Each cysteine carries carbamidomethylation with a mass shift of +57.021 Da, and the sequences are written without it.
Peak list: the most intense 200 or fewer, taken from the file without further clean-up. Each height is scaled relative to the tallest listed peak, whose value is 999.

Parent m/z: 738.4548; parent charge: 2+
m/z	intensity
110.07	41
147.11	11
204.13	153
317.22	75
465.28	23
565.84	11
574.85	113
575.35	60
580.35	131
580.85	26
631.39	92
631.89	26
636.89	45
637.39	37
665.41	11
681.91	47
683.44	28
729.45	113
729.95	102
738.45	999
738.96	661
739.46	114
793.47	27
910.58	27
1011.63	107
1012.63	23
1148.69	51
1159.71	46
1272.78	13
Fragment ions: 147.11 -> y1 +K; 204.13 -> y2 +G; 317.22 -> y3 +I; 683.44 -> y7; 910.58 -> y9 +AR; 1011.63 -> y10 +T; 1148.69 -> y11 +H; 574.85 -> y11++; 631.39 -> y12++ +I; 681.91 -> y13++ +T; 465.28 -> b4; 793.47 -> b7 +TAR; 1159.71 -> b11; 580.35 -> b11++; 1272.78 -> b12 +I; 636.89 -> b12++; 665.41 -> b13++ +G; 565.84 -> y11-H2O++; 729.45 -> p-H2O++; 738.45 -> p++; 110.07 -> immonium H; 575.35 -> y11++ 13C; 580.85 -> b11++ 13C; 631.89 -> y12++ 13C; 637.39 -> b12++ 13C; 729.95 -> p-H2O++ 13C; 738.96 -> p++ 13C; 739.46 -> p++ 13C2; 1012.63 -> y10 13C
Peptide call: ITIHTARPGIVIGK
Confidence: almost certain
Also possible: none in contention
Modifications: none; Chemical formula: C67H118N20O17; Calculated monoisotopic mass: 1474.8984 Da; Bonds covered: 9 of 13; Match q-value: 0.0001; Source protein: Small ribosomal subunit protein uS3 (rpsC, Q88QM9); Location: 66-79; Measured neutral mass: 1474.895 Da; Order not fixed by the main ion series: A6-R7, P8-V11

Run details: Sample source (organism): Pseudomonas putida KT2440. Conditions of this sample: strain: PaW85 (KT2440 isogenic); material: whole cells; genotype: truA deletion; medium: M9 glucose + casamino acids; time: mid-log phase. For digestion, trypsin was used. Instrument used: LTQ Orbitrap XL.